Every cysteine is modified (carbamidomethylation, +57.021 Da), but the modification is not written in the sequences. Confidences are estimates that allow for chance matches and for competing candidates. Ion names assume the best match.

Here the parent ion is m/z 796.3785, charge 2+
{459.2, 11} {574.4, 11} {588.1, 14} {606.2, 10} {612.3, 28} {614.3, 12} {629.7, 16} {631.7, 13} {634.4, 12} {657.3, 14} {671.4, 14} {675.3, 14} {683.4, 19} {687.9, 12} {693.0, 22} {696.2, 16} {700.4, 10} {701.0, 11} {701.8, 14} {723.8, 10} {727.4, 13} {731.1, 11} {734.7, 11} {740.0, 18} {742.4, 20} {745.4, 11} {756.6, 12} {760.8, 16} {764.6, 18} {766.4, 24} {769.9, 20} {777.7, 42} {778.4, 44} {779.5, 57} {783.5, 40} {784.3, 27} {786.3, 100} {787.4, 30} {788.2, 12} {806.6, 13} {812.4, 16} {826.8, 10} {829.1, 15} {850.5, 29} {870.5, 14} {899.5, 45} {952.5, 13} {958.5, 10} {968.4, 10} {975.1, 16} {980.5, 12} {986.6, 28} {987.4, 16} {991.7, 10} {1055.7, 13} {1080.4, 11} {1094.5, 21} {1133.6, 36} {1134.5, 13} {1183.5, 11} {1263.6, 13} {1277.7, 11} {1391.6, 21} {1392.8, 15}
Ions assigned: {"y5": 612.3, "y7 +SL": 812.4, "y8 +S": 899.5, "y9 +S": 986.6, "y10 +F": 1133.6, "y12 +EE": 1391.6, "b4": 459.2, "b5 +F": 606.2, "b9": 980.5, "b10 +N": 1094.5, "b6-H2O": 675.3, "y10 iso1": 1134.5, "y12 iso1": 1392.8}
Candidate sequences: {"SIEEFSSSLNSYTK": "99%"}
Elemental formula: C69H106N16O27; Backbone bonds with an ion: 7 of 13; Protein match: MACPF domain-containing protein (KP509_30G052000, A0A8T2R471); Protein positions: 107-120

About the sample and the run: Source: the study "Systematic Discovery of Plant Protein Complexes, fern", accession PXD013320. Species sampled: Ceratopteris richardii. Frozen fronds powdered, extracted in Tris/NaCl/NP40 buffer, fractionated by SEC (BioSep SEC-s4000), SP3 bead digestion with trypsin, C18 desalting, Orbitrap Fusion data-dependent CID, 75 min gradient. Digestion was done with trypsin. Measured on Orbitrap Fusion. Fragment tolerance: 0.5 m/z.